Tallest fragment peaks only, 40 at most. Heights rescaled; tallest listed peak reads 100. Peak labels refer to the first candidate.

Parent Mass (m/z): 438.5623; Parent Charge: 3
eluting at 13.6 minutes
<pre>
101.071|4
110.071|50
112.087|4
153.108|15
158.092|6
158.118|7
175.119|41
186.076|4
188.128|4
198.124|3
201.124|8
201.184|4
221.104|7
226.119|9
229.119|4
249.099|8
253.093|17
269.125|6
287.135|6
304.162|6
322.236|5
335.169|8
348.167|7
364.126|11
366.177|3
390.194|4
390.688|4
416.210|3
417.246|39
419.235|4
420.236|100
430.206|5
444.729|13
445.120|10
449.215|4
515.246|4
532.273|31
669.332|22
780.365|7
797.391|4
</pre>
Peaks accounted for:
* 175.119 = y1+
* 304.162 = y2+
* 417.246 = y3+
* 532.273 = y4+
* 669.332 = y5+
* 335.169 = y5++
* 797.391 = y6+
* 420.236 = b1+
* 158.092 = y1-NH3+
* 287.135 = y2-NH3+
* 515.246 = y4-NH3+
* 780.365 = y6-NH3+
* 390.194 = y6-H2O++
* 390.688 = y6-NH3++
* 198.124 = int PQ-CO
* 201.124 = int DL-CO
* 226.119 = int PQ
* 229.119 = int DL
* 253.093 = int HD
* 366.177 = int HDL
* 101.071 = imm Q
* 110.071 = imm H
* 112.087 = imm R-NH3
Likeliest peptide: [+304.2054]-DPQHDLER, very strong
Calculated mass: 1312.6678 Da
Error: -2.1 ppm
Share of listed intensity explained: 76%
Bond coverage: 7 of 7
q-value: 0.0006
Observed mass: 1312.665 Da
Order not fixed by the main ion series: none

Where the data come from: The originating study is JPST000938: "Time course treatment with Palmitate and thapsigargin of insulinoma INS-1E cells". Material from Rattus rattus was analysed. Recorded for this sample: material: INS-1E insulinoma cells; strain: INS-1E. The protein sample was treated with trypsin for digestion. The instrument was LTQ Orbitrap Velos, and the fragmentation method was HCD.